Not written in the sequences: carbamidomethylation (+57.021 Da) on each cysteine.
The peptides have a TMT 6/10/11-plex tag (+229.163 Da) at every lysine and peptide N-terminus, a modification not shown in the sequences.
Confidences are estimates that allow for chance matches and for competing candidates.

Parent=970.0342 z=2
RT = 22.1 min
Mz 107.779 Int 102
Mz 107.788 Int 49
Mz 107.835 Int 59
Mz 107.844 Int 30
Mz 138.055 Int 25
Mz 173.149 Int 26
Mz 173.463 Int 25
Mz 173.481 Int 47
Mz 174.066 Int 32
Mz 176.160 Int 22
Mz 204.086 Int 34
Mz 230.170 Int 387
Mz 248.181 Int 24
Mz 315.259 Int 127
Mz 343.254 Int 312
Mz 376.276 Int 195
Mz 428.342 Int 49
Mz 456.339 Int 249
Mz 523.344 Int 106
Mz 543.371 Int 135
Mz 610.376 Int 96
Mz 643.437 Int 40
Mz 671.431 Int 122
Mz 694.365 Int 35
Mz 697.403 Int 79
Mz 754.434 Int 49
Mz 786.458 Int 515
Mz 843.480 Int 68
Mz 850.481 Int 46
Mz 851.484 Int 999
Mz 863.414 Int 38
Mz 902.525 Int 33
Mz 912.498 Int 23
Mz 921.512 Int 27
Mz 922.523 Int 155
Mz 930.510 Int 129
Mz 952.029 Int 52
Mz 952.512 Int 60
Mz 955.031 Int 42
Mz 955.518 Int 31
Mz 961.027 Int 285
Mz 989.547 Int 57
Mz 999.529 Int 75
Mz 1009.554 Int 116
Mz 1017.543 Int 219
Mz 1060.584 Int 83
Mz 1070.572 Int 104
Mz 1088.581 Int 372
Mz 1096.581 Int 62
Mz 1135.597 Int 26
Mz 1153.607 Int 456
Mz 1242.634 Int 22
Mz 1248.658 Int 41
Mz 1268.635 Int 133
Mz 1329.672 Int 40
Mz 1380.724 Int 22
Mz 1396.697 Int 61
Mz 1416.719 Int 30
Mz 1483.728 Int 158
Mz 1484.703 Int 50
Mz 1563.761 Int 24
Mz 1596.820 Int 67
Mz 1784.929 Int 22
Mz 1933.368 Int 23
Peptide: LLSQDGSSAPGSSFK 0.99
Mods: only the fixed ones | Formula: C79[13C]8H141N19[15N]2O28 | Calculated monoisotopic mass: 1938.0464 Da | Precursor mass error: +3.8 ppm | Explained intensity: 85% | Backbone bonds with an ion: 14 of 14 | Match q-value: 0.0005 | Residues the ladder does not order: none
Labelled peaks: 851.48 -> y6; 786.46 -> b5; 1153.61 -> y10; 230.17 -> tag ion; 1088.58 -> b9; 343.25 -> b1; 961.03 -> precursor-18(2+); 456.34 -> b2; 1017.54 -> b8; 376.28 -> y1; 1483.73 -> y13; 922.52 -> y7; 543.37 -> b3; 1268.64 -> y11; 930.51 -> b7; 315.26 -> a1; 671.43 -> b4; 1009.55 -> y8; 523.34 -> y2; 1070.57 -> b9-18; 610.38 -> y3; 1060.58 -> a9; 697.40 -> y4; 999.53 -> b8-18; 843.48 -> b6; 1596.82 -> y14; 1096.58 -> y9; 1396.70 -> y12; 989.55 -> a8; 428.34 -> a2; 754.43 -> y5; 643.44 -> a4; 1416.72 -> b13; 1135.60 -> y10-18; 912.50 -> b7-18

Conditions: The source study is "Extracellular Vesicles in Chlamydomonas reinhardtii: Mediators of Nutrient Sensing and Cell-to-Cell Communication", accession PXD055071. Organism of origin: Chlamydomonas reinhardtii. The sample: material: extracellular vesicles from culture medium. The digesting enzyme was trypsin. Note that the data were acquired on Orbitrap Fusion with HCD fragmentation.